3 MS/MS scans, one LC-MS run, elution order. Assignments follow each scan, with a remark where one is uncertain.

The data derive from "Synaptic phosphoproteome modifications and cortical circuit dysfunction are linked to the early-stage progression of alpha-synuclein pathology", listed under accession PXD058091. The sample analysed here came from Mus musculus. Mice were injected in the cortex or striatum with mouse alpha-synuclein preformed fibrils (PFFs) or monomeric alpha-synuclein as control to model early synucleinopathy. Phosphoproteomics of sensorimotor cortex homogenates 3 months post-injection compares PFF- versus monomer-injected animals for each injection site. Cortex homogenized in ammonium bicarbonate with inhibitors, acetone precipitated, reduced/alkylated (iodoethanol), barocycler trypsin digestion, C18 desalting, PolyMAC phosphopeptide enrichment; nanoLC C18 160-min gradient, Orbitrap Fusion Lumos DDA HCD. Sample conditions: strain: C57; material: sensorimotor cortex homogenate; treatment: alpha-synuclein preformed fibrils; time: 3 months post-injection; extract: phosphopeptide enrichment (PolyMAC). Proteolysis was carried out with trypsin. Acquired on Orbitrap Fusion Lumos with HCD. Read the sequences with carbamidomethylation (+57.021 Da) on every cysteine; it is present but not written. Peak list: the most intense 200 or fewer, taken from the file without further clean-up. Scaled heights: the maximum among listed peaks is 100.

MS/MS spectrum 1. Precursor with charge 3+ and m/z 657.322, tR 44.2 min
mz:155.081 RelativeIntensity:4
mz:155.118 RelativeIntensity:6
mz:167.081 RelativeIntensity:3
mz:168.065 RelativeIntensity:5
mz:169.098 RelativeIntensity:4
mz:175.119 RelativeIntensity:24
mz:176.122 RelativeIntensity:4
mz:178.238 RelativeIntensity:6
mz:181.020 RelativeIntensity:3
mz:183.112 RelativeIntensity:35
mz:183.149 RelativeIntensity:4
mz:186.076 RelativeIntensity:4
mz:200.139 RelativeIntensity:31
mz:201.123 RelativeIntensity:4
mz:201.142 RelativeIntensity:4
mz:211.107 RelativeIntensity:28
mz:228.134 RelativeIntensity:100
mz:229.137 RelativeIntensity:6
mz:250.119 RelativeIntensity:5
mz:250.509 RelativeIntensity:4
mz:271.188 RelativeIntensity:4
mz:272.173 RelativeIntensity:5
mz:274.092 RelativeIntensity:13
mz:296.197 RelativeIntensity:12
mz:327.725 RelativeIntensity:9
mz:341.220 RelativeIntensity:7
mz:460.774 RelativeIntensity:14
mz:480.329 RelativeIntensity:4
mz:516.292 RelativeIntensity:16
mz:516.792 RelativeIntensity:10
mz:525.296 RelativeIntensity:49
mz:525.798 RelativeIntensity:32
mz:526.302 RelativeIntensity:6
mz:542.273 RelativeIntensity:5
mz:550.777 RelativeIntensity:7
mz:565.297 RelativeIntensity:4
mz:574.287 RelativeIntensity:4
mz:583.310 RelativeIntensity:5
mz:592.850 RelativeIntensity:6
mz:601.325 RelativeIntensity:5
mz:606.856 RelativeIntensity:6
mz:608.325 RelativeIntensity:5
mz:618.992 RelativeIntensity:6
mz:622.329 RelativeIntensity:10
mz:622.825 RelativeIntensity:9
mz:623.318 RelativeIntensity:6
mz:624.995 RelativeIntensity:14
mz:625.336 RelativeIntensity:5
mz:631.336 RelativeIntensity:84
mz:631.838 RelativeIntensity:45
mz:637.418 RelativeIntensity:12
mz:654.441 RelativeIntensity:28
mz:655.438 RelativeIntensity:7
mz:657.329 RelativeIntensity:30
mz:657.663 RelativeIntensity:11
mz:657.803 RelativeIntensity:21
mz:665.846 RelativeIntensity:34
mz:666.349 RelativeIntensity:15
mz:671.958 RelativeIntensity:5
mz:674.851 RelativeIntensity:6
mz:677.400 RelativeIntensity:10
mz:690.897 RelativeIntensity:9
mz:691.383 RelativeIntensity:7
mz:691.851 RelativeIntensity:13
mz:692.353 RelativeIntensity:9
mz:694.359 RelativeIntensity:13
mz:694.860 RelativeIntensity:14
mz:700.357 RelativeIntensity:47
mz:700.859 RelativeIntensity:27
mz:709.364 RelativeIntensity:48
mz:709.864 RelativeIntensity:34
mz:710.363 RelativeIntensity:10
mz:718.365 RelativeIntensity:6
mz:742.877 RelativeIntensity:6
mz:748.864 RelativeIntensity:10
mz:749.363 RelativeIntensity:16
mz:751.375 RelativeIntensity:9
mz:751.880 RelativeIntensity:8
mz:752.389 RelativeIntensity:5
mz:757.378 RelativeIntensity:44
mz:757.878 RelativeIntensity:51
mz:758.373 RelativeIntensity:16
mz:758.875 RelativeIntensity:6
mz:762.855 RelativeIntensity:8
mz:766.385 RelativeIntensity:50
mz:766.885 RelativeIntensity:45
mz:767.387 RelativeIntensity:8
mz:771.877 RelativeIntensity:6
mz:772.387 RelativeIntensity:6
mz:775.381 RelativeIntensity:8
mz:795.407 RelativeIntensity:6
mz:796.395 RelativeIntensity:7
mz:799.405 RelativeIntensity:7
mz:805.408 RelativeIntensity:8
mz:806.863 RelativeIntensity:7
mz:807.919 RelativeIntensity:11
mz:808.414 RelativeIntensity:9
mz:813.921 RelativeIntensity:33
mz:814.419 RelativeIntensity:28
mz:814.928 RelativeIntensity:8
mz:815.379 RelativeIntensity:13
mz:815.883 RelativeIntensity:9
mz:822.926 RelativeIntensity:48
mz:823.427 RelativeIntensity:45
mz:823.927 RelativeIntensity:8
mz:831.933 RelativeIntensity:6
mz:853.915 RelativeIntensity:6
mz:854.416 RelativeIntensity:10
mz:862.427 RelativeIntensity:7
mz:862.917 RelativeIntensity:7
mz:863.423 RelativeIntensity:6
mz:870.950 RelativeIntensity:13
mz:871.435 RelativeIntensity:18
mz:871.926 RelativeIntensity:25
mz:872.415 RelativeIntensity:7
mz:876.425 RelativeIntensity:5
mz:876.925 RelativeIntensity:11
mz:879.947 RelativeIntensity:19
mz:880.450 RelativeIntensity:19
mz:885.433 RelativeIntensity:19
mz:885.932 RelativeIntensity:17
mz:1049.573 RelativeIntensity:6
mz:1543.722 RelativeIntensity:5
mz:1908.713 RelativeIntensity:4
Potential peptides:
- LNINSS(ph)PDEHEPLLRR (90%)
- LNINS(ph)SPDEHEPLLRR (10%)
Same sequence; the site is what is uncertain.
Intensity explained: 52%
Protein match: Bone morphogenetic protein receptor type-2 (Bmpr2, O35607)
Organism: Mus musculus
Neutral mass: 1968.944 Da
Fragment assignments (first sequence): 175.119 y1 | 176.122 y1 isotope | 200.139 a2 | 201.142 a2 isotope | 211.107 b2-NH3 | 228.134 b2 | 229.137 b2 isotope | 327.725 y5++ | 341.220 b3 | 460.774 y7++ | 480.329 internal PLLR | 516.292 y8-H2O++ | 516.792 y8-H2O++ isotope | 525.296 y8++ | 525.798 y8++ isotope | 526.302 y8++ 2nd isotope | 622.329 y10-H2O++ | 622.825 y10-H2O++ isotope | 631.336 y10++ | 631.838 y10++ isotope | 637.418 y5-NH3 | 654.441 y5 | 655.438 y5 isotope | 665.846 y11-H3PO4++ | 666.349 y11-H3PO4++ isotope | 709.364 y12-H3PO4++ | 709.864 y12-H3PO4++ isotope | 710.363 y12-H3PO4++ 2nd isotope | 766.385 y13-H3PO4++ | 766.885 y13-H3PO4++ isotope | 767.387 y13-H3PO4++ 2nd isotope | 806.863 y13-NH3++ | 815.379 y13++ | 815.883 y13++ isotope | 822.926 y14-H3PO4++ | 823.427 y14-H3PO4++ isotope | 823.927 y14-H3PO4++ 2nd isotope | 862.917 y14-H2O++ | 863.423 y14-H2O++ isotope | 879.947 y15-H3PO4++ | 880.450 y15-H3PO4++ isotope

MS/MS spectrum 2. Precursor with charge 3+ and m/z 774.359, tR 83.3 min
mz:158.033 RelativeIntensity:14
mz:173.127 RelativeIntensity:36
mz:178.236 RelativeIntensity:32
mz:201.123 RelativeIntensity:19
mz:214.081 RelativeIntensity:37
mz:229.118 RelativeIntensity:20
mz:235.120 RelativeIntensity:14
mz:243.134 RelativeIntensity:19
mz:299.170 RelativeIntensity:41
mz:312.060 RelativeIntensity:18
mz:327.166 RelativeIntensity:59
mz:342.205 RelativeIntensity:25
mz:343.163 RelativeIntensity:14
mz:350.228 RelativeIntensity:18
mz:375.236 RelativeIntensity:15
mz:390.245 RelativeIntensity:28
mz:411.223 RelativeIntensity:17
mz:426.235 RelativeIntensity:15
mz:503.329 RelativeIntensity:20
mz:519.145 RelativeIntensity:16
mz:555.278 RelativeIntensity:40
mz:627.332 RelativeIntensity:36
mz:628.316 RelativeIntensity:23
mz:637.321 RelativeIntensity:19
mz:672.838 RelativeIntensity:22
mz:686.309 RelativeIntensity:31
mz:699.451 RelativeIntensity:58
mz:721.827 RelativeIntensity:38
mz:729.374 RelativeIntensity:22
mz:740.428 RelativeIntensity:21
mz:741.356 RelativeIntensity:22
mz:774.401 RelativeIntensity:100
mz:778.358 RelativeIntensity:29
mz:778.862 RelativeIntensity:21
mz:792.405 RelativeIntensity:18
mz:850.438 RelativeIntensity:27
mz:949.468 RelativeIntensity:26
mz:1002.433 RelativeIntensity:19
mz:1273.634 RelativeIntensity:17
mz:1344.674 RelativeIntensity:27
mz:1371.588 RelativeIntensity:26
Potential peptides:
- SGS(ph)IVELLAGGGSSCS(ph)PVLSRK (35%)
- S(ph)GSIVELLAGGGSSCS(ph)PVLSRK (20%)
- SGS(ph)IVELLAGGGSS(ph)CSPVLSRK (15%)
- SGS(ph)IVELLAGGGS(ph)SCSPVLSRK (10%)
- none of these (20%)
Same sequence; the site is what is uncertain.
Neutral mass: 2320.055 Da
Fragment assignments (first sequence): 173.127 internal LS-CO | 201.123 internal LS | 214.081 b3-H3PO4 | 229.118 internal VE | 243.134 internal EL | 299.170 internal LAGG | 312.060 b3 | 327.166 b4-H3PO4 | 350.228 y6++ | 390.245 y3 | 426.235 b5-H3PO4 | 503.329 y4 | 555.278 b6-H3PO4 | 637.321 y13-H3PO4++ | 672.838 y14-H3PO4++ | 686.309 y13++ | 699.451 y6 | 721.827 y14++ | 729.374 y15-H3PO4++ | 778.358 y15++ | 778.862 y15++ isotope | 850.438 y17-H3PO4++ | 1273.634 y13-H3PO4 | 1344.674 y14-H3PO4 | 1371.588 y13

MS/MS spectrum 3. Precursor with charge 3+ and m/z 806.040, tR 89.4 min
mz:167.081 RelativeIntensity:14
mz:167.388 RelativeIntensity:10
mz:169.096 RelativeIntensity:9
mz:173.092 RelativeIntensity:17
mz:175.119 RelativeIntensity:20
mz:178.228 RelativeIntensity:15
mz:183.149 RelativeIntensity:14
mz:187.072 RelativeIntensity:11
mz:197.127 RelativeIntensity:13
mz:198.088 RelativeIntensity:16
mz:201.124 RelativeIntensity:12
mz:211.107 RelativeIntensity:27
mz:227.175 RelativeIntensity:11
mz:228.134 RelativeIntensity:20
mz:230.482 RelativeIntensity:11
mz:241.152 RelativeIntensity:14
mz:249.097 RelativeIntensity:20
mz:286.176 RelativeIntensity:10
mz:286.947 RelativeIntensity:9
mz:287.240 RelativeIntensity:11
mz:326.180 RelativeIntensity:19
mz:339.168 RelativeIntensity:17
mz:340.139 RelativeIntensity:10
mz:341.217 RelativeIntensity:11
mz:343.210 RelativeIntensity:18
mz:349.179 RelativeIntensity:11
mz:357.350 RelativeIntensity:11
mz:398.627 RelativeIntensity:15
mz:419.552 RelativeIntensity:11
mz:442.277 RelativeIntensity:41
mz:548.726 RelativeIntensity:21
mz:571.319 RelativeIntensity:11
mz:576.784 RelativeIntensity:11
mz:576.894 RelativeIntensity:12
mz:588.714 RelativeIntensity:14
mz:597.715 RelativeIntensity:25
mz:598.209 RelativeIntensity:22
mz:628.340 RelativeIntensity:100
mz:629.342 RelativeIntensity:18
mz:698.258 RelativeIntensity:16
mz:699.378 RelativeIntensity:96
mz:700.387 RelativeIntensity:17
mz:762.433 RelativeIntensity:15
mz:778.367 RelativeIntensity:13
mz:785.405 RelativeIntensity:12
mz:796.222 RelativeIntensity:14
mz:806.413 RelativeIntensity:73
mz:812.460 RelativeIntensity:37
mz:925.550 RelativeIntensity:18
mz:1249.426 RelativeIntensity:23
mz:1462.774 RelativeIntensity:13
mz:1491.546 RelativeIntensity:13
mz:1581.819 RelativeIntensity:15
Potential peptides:
- TALPTSGS(ph)S(ph)TGELELLAGEVPAR (20%)
- TALPTS(ph)GSS(ph)TGELELLAGEVPAR (15%)
- TALPT(ph)SGSS(ph)TGELELLAGEVPAR (10%)
- TALPTS(ph)GS(ph)STGELELLAGEVPAR (10%)
- none of these (45%)
Same sequence; the site is what is uncertain.
Neutral mass: 2415.098 Da
Fragment assignments (first sequence): 169.096 internal PA | 173.092 b2 | 175.119 y1 | 187.072 internal GE | 197.127 internal VP | 227.175 internal LL | 286.176 b3 | 326.180 y3-NH3 | 343.210 y3 | 442.277 y4 | 628.340 b7 | 629.342 b7 isotope | 699.378 y7 | 700.387 y7 isotope | 812.460 y8 | 925.550 y9 | 1249.426 b12 | 1491.546 b14